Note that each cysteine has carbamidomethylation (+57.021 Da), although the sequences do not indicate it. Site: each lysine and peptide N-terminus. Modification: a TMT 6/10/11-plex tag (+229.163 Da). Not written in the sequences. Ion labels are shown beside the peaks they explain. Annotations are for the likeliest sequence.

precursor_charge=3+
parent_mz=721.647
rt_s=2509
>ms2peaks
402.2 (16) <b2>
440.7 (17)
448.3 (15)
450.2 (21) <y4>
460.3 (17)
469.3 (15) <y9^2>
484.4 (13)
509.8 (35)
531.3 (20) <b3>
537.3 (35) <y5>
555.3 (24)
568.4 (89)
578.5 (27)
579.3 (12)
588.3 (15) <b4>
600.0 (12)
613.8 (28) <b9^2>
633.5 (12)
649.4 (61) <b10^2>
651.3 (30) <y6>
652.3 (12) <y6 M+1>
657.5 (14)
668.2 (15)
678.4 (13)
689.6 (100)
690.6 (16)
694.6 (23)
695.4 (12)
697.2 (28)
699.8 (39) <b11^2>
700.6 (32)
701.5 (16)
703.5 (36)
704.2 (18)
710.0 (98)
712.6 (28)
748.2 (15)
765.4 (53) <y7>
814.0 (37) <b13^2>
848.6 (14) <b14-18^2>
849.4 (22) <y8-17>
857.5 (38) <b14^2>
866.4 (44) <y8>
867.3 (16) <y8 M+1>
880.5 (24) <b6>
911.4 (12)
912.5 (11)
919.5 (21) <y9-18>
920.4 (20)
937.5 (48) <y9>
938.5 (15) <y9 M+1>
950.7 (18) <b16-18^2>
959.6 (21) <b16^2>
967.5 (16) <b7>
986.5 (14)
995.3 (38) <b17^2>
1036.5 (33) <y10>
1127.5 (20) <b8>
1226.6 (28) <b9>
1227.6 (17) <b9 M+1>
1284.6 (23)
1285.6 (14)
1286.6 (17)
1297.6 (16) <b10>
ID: GDEGEYSCVATNNSGM(+15.99)AR
Confidence: firm, 99%
Modified residues: oxidation on M16
Chemical formula: C82[13C]4H136N25[15N]O35S2
Bond coverage: 14 of 17
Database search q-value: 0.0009
Neutral mass: 2161.919 Da

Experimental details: The sample was prepared from Mus musculus. Digestion was done with trypsin. Spectra were acquired by CID fragmentation; the instrument was Orbitrap Fusion Lumos. Expect fragment mass errors of up to 0.5 m/z.